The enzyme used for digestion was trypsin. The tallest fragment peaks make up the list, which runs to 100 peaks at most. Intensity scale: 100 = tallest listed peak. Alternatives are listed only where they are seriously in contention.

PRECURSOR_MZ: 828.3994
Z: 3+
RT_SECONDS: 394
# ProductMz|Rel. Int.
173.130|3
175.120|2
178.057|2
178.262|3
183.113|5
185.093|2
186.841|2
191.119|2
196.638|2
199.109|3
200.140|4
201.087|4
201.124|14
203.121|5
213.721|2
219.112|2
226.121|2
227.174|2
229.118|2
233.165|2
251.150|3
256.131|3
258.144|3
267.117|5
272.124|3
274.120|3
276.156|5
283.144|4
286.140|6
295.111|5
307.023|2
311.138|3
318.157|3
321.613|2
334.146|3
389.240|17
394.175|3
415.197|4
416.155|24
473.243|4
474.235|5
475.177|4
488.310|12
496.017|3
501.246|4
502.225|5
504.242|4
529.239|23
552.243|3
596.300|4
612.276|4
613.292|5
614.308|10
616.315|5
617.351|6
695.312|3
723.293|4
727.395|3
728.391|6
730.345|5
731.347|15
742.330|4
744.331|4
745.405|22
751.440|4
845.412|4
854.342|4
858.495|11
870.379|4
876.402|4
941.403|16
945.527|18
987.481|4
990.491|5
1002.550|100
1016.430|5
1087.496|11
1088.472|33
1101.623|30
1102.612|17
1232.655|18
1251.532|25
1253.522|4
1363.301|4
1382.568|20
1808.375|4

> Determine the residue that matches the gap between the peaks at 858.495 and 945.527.
Taking the difference yields 87.032, in agreement with serine (S), residue mass 87.032.

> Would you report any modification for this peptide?
Yes, namely deamidation on N7.

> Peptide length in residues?
Residues: 21.

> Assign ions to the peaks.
[(1002.550, "y9"), (1088.472, "b9"), (1101.623, "y10"), (1251.532, "b10"), (416.155, "b3"), (529.239, "b4"), (745.405, "y6"), (1382.568, "b11"), (1232.655, "y11"), (945.527, "y8"), (389.240, "y3"), (941.403, "b8"), (201.124, "SI internal"), (488.310, "y4"), (858.495, "y7"), (728.391, "y6-NH3"), (617.351, "y5"), (276.156, "y2"), (267.117, "YM-CO internal"), (183.113, "SI-H2O internal"), (295.111, "YM internal"), (501.246, "a4"), (283.144, "FY-CO internal"), (311.138, "FY internal"), (727.395, "y6-H2O"), (173.130, "SI-CO internal"), (251.150, "HI internal"), (258.144, "y2-H2O"), (191.119, "AF-CO internal"), (219.112, "AF internal"), (229.118, "EV internal")]

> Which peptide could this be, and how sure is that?
YDHIPEN[+0.9840]AFYMVGSIQEVLEK (95%)

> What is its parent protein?
ATP synthase subunit beta (atpD, P55988, Helicobacter pylori), residues 442 to 462.

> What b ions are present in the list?
b3, b4, b8, b9, b10 and b11.

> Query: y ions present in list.
y2, y3, y4, y5, y6, y7, y8, y9, y10 and y11.

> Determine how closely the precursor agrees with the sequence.
The error is +1.5 ppm, given a calculated m/z of 828.3982.